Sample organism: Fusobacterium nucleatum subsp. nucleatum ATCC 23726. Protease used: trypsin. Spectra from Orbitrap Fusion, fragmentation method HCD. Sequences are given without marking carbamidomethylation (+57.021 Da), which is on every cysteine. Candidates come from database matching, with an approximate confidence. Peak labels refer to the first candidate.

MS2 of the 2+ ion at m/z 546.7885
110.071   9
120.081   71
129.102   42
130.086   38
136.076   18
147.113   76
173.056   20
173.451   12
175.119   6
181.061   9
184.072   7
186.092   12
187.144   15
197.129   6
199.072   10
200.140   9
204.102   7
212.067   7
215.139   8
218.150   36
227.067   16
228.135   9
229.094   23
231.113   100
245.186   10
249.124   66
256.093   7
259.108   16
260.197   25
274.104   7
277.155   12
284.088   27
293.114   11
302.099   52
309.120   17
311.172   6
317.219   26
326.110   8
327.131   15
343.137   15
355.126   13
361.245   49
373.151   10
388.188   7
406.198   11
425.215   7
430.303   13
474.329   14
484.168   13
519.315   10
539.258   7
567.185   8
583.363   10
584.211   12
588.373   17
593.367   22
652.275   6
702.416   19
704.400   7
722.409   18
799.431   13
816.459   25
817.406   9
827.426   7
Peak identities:
mz,ion
147.11,y1 +K
260.20,y2 +I
361.25,y3 +T
474.33,y4 +I
588.37,y5 +N
702.42,y6 +N
816.46,y7 +N
129.10,y1-H2O
130.09,y1-NH3
799.43,y7-NH3
259.11,b2-H2O
373.15,b3-H2O
249.12,a2
343.14,internal-NNN
120.08,imm F
Best candidate: EFNNNITIK
Confidence: 99%
Close rivals: none found
Modifications: none | Chemical formula: C48H77N13O16 | Explained intensity: 41% | Cleavages seen: 7 of 8 | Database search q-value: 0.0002 | Organism: Fusobacterium nucleatum | Precursor neutral mass: 1091.562 Da